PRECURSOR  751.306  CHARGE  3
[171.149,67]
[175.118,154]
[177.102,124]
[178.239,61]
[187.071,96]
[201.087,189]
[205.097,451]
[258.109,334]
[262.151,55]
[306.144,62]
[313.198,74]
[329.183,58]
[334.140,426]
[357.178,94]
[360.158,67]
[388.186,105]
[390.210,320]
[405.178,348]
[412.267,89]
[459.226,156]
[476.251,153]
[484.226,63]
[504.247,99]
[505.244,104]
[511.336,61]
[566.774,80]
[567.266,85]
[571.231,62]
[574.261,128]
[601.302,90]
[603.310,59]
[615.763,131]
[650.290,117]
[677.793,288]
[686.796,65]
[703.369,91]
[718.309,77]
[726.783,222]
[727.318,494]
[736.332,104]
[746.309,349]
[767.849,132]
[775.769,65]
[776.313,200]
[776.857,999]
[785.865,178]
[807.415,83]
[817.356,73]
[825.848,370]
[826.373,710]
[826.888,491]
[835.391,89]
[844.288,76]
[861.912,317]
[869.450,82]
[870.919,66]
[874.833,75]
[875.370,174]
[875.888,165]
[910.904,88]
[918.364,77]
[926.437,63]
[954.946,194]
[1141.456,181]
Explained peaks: [(175.12, "y(1)"), (262.15, "y(2)"), (390.21, "y(3)"), (505.24, "y(4)"), (844.29, "y(7)"), (775.77, "y(14)++"), (874.83, "y(16)++"), (205.10, "b(2)"), (334.14, "b(3)"), (405.18, "b(4)"), (504.25, "b(5)"), (603.31, "b(6)"), (574.26, "y(5)-H3PO4"), (746.31, "y(7)-H3PO4"), (918.36, "y(9)-H3PO4"), (726.78, "y(14)-H3PO4++"), (776.31, "y(15)-H3PO4++"), (825.85, "y(16)-H3PO4++"), (875.37, "y(17)-H3PO4++"), (910.90, "y(18)-H3PO4++"), (177.10, "a(2)"), (306.14, "a(3)"), (476.25, "a(5)"), (258.11, "internal-GEA"), (313.20, "internal-VGR"), (357.18, "internal-GEAV"), (412.27, "internal-VVGR")]
Call: FGEAVVVGRPGS(ph)GDGDS(ph)DQSR, probability 99%
Mods: phosphorylation on S12 and phosphorylation on S17 | Formula: C85H136N28O40P2 | Share of listed intensity explained: 43% | Bonds covered: 11 of 20 | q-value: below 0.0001 | Order not fixed by the main ion series: F1-G2, G8-D14, G15-S17

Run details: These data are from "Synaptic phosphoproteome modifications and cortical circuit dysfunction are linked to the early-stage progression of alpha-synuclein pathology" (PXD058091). Organism(s): Mus musculus. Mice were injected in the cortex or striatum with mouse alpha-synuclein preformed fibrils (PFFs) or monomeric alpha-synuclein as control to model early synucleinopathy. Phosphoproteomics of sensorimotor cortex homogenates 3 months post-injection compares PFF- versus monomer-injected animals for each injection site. Sample details: strain: C57; material: sensorimotor cortex homogenate; treatment: alpha-synuclein preformed fibrils; time: 3 months post-injection; extract: phosphopeptide enrichment (PolyMAC). Cleavage enzyme: trypsin. Acquisition: HCD on Orbitrap Fusion Lumos.